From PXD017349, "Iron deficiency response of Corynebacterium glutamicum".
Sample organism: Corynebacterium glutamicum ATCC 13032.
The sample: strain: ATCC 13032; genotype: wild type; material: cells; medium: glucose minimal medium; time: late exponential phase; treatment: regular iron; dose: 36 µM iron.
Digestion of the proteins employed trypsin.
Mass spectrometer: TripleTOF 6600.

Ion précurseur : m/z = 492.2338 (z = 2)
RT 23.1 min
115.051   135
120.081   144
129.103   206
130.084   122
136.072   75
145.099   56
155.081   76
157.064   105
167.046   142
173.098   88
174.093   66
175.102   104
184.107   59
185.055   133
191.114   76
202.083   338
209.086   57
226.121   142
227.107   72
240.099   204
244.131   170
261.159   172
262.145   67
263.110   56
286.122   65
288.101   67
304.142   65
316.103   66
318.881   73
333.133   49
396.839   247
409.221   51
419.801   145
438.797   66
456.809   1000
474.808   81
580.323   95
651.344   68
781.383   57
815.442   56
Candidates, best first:
1. SNMATAFNK (90%)
Precursor error: -1.2 ppm
Explained intensity: 26%
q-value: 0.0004
Protein: Small ribosomal subunit protein bS20 (rpsT, Q8NN66)
Taxon: Corynebacterium glutamicum
Peaks accounted for:
ion	m/z
b2	202.083
y1-H2O	129.103
y2	261.159
y2-NH3	244.131
imm(F)	120.081
b2-NH3	185.055
y1-NH3	130.084
y6	651.344